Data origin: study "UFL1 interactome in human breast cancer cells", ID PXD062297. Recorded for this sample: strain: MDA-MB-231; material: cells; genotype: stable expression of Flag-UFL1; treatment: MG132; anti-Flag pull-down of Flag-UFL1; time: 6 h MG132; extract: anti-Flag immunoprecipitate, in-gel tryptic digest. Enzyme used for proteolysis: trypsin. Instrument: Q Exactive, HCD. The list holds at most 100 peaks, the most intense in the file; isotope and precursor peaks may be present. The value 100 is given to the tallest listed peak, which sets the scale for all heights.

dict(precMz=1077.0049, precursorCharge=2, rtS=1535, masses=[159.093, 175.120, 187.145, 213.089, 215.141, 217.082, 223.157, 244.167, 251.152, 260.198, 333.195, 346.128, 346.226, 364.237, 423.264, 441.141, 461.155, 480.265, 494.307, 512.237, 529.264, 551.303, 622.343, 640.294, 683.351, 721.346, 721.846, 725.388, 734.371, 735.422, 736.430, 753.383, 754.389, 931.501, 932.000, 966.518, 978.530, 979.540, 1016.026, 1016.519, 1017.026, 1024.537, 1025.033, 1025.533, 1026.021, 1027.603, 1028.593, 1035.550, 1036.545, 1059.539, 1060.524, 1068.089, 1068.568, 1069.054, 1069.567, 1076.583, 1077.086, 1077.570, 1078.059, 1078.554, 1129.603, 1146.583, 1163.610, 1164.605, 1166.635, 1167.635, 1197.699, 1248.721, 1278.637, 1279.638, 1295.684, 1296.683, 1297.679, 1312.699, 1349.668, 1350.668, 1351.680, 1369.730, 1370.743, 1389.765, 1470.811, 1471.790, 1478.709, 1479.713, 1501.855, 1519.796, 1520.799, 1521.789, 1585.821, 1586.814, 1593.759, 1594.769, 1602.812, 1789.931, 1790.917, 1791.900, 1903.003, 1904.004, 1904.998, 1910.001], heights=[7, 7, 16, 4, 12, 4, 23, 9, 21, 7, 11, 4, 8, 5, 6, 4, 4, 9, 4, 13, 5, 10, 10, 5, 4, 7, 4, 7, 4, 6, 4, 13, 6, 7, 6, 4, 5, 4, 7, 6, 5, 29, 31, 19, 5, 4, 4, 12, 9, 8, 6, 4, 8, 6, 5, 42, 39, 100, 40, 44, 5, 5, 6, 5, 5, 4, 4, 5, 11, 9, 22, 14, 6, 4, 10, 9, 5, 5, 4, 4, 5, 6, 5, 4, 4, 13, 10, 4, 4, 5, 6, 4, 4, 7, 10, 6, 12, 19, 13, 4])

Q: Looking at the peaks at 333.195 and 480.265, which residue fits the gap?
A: Observed 147.070, residue mass 147.068, matched to phenylalanine (F).

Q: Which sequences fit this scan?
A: {"TLTDEDEADQGGWLAAFWK": "firm"}

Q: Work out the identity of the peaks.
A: 159.093 is imm(W) | 187.145 is a2 | 215.141 is b2 | 333.195 is y2 | 346.128 is int. TDE | 461.155 is int. TDED | 480.265 is y3 | 551.303 is y4 | 622.343 is y5 | 735.422 is y6 | 736.430 is y6 M+1 | 978.530 is y8 | 979.540 is y8 M+1 | 1035.550 is y9 | 1036.545 is y9 M+1 | 1146.583 is y10-NH3 | 1163.610 is y10 | 1164.605 is y10 M+1 | 1278.637 is y11 | 1279.638 is y11 M+1 | 1349.668 is y12 | 1350.668 is y12 M+1 | 1351.680 is y12 M+2 | 1478.709 is y13 | 1479.713 is y13 M+1 | 1593.759 is y14 | 1594.769 is y14 M+1
Probably mixed in: HILGFDTGDAVLNEAAQILR [z=2] - 175.120 is y1 | 251.152 is b2 | 364.237 is b3 | 1027.603 is y9 | 1197.699 is y11 | 1470.811 is y14 | 1585.821 is y15 | 1789.931 is y17 | 1903.003 is y18